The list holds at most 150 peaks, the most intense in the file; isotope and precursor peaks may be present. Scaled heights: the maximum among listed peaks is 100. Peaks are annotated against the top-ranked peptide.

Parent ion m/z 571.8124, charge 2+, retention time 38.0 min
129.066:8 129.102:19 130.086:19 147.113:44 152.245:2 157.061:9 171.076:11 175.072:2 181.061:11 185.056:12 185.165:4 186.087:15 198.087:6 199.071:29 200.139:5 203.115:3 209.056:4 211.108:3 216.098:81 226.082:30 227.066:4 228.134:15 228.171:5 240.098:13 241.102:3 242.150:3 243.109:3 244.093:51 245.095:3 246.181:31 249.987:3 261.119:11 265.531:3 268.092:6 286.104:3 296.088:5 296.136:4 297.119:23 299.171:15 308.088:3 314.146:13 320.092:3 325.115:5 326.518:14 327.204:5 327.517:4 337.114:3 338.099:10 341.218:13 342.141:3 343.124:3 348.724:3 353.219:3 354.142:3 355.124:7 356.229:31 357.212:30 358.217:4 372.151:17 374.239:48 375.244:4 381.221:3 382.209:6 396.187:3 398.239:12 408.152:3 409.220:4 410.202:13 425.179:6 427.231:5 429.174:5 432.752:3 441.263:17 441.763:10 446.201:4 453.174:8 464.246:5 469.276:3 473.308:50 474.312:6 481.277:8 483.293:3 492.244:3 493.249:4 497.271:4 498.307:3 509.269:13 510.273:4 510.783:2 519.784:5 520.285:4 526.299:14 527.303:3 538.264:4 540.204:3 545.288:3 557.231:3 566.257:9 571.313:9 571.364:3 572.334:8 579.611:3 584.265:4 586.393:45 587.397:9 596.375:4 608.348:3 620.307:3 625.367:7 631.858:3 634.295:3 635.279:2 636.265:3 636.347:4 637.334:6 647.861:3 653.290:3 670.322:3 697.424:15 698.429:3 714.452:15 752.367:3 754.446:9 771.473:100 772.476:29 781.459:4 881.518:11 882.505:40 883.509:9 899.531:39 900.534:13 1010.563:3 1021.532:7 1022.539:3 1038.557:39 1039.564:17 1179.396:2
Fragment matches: [(147.113, "y1 +K"), (246.181, "y2 +V"), (374.239, "y3 +Q"), (473.308, "y4 +V"), (586.393, "y5 +L"), (714.452, "y6 +Q"), (771.473, "y7 +G"), (899.531, "y8 +Q"), (244.093, "b2 +NE"), (372.151, "b3 +Q"), (429.174, "b4 +G"), (557.231, "b5 +Q"), (670.322, "b6 +L"), (129.102, "y1-H2O"), (130.086, "y1-NH3"), (228.171, "y2-H2O"), (356.229, "y3-H2O"), (357.212, "y3-NH3"), (697.424, "y6-NH3"), (754.446, "y7-NH3"), (882.505, "y8-NH3"), (1010.563, "y9-H2O"), (226.082, "b2-H2O"), (227.066, "b2-NH3"), (354.142, "b3-H2O"), (355.124, "b3-NH3"), (540.204, "b5-NH3"), (653.290, "b6-NH3"), (216.098, "a2"), (186.087, "internal QG"), (200.139, "internal VQ-CO"), (228.134, "internal VQ"), (242.150, "internal QL"), (299.171, "internal GQL"), (314.146, "internal QGQ"), (327.204, "internal VQV"), (341.218, "internal QLV"), (398.239, "internal GQLV"), (427.231, "internal QGQL"), (469.276, "internal QLVQ"), (245.095, "b2 13C"), (358.217, "y3-NH3 13C"), (375.244, "y3 13C"), (474.312, "y4 13C"), (587.397, "y5 13C"), (698.429, "y6-NH3 13C"), (772.476, "y7 13C"), (883.509, "y8-NH3 13C"), (900.534, "y8 13C")]
Top candidate: NEQGQLVQVK 0.99
Precursor error: +1.0 ppm
Share of listed intensity explained: 62%
Cleavages seen: 8 of 9
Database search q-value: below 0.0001
From protein: AT-rich interactive domain-containing protein 2 isoform X1 (LOC113499900, A0A7E5W7T4)
Organism: Trichoplusia ni
Observed mass: 1141.610 Da

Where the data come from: Derived from Trichoplusia ni. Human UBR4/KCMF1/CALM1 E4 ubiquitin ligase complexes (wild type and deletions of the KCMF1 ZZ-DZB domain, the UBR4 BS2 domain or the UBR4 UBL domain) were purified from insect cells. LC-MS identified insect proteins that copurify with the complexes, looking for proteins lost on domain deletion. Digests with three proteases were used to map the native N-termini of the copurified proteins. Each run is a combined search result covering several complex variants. The sample: strain: High Five cells; material: purified recombinant human UBR4/KCMF1/CALM1 complex with copurified insect proteins; extract: HisTrap affinity and size-exclusion purification. The protein sample was treated with trypsin for digestion. Instrument: Orbitrap Exploris 480 (fragmentation by HCD).